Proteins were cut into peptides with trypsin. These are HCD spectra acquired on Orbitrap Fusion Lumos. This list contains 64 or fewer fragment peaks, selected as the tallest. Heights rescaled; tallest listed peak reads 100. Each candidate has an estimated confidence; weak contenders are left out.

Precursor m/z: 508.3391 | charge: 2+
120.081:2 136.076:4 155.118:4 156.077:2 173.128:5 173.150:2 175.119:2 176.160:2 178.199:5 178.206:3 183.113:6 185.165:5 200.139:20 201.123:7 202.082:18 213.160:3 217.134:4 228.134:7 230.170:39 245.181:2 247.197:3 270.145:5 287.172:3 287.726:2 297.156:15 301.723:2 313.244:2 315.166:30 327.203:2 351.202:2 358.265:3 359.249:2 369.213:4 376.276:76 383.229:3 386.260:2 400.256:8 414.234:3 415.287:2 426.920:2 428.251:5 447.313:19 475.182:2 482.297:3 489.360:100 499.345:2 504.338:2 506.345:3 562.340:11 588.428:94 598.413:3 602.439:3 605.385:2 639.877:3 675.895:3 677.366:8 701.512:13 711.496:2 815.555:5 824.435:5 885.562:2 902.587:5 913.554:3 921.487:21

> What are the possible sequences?
TVNLVLK(+229.16) (0.98)

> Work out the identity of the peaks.
173.13 (a2) | 183.11 (b2-H2O) | 185.17 (int(LV-CO)) | 200.14 (int(NL-CO)) | 201.12 (b2) | 213.16 (int(LV)) | 228.13 (int(NL)) | 230.17 (tag ion) | 287.17 (a3) | 297.16 (b3-H2O) | 315.17 (b3) | 327.20 (int(VNL)) | 358.27 (y1-H2O) | 359.25 (y1-NH3) | 376.28 (y1) | 400.26 (a4) | 428.25 (b4) | 489.36 (y2) | 588.43 (y3) | 701.51 (y4) | 815.56 (y5)

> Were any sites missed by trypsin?
No.